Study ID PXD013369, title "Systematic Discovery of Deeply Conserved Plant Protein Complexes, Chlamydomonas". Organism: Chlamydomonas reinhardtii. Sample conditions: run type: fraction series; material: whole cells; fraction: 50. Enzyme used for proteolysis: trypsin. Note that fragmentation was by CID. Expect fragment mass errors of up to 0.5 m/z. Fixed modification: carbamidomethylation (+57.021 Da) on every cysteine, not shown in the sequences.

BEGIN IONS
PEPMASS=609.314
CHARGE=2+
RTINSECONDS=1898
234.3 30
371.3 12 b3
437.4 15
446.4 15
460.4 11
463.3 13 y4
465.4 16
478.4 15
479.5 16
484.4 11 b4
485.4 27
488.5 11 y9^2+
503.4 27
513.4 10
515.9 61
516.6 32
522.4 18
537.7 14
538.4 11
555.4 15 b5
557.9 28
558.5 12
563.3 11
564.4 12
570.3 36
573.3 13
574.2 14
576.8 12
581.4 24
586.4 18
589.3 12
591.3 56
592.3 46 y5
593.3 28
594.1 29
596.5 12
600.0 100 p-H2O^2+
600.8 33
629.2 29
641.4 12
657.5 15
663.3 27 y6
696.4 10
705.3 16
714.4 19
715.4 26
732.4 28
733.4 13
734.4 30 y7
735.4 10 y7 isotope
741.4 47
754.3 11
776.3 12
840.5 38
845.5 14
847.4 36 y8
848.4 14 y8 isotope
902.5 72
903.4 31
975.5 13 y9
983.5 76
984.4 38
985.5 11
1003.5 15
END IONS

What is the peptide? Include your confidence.
#1 LEQLAAEAMNK | confident, 99%

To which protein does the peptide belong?
Uncharacterized protein (CHLRE_13g603500v5, A0A2K3D193), residues 66 to 76.

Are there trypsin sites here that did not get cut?
Missed sites: 0.

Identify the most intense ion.
At m/z 600.0 the ion is p-H2O^2+, which denotes the whole peptide after loss of water.

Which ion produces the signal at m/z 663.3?
Peak at m/z 663.3, assigned y6: the last 6 residues (AEAMNK), charge 1+.